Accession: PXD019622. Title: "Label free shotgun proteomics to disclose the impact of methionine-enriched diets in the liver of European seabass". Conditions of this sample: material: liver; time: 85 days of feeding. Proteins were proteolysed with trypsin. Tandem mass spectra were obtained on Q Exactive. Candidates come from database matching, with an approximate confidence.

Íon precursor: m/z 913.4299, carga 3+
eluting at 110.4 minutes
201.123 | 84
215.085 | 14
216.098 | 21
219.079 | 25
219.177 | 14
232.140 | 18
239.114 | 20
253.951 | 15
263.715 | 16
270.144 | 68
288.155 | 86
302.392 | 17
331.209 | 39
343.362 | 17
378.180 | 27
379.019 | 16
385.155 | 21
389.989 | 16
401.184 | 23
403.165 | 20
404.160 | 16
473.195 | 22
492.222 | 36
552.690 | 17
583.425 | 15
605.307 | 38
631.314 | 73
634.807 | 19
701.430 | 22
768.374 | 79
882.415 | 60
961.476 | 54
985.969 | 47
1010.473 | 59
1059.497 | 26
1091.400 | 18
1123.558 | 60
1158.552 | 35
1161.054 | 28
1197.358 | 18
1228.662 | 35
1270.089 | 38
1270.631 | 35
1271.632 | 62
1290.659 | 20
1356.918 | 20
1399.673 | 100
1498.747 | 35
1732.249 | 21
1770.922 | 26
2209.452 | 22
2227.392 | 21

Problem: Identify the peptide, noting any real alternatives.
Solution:
* SISMTTFSQQEVEFLQNHGNEVGR (confident)

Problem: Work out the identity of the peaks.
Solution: 232.14 -> y2+; 331.21 -> y3+; 631.31 -> y6+; 882.42 -> y8+; 1010.47 -> y9+; 1123.56 -> y10+; 1270.63 -> y11+; 1399.67 -> y12+; 1498.75 -> y13+; 985.97 -> y17++; 1059.50 -> y18++; 201.12 -> b2+; 288.16 -> b3+; 270.14 -> b3-H2O+; 401.18 -> b4-H2O+; 216.10 -> int(SQ); 219.08 -> int(SM); 473.20 -> int(SQQE)

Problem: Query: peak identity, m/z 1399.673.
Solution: mz=1399.673; ion=y12+; description=the last 12 residues (EFLQNHGNEVGR), charge 1+

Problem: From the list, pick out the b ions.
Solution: b2 and b3.

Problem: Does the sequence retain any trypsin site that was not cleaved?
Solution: Count: 0.